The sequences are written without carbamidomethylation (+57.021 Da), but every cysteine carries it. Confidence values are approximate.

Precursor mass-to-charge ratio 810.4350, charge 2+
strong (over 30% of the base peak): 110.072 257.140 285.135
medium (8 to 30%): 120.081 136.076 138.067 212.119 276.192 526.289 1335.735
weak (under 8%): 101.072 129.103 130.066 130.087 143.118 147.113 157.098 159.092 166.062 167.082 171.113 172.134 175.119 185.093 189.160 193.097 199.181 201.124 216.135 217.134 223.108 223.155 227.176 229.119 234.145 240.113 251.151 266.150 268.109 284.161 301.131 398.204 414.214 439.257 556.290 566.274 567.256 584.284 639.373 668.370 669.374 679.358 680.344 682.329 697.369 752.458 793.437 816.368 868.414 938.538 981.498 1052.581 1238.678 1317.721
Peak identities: 175.119 -> y(1), 1238.678 -> y(10), 1335.735 -> y(11), 668.370 -> y(11)^2+, 285.135 -> b(2), 398.204 -> b(7)^2+, 1317.721 -> y(11)-H2O, 257.140 -> a(2), 143.118 -> internal VA-CO, 171.113 -> internal VA, 223.155 -> internal LH-CO, 251.151 -> internal LH, 414.214 -> internal GWVA, 110.072 -> imm H, 120.081 -> imm F, 159.092 -> imm W
Top candidate: HFPGWVALWLHTR (prob. 90%)
Chemical formula: C80H110N22O15
Calculated mass: 1618.8521 Da
Error: +2.1 ppm
Matched intensity: 66%
Bonds covered: 4 of 12
Source protein: DNA-binding protein REPIN1 (REPIN1, Q9BWE0)
Protein's organism: Homo sapiens
Order taken from the database: H1-F2, G4-A7, L8-T12

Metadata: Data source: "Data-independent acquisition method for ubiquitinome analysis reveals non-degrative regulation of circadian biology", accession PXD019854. organism=Homo sapiens. The sample: strain: U2OS; material: cells; treatment: MG132 (proteasome inhibitor); dose: 10 µM; time: 4 h; medium: DMEM with 10% fetal bovine serum; extract: diGly (K-ε-GG) antibody enrichment; fraction: pool P1. The protease used was trypsin. The peptide ions were fragmented by HCD; the mass spectrometer was Q Exactive.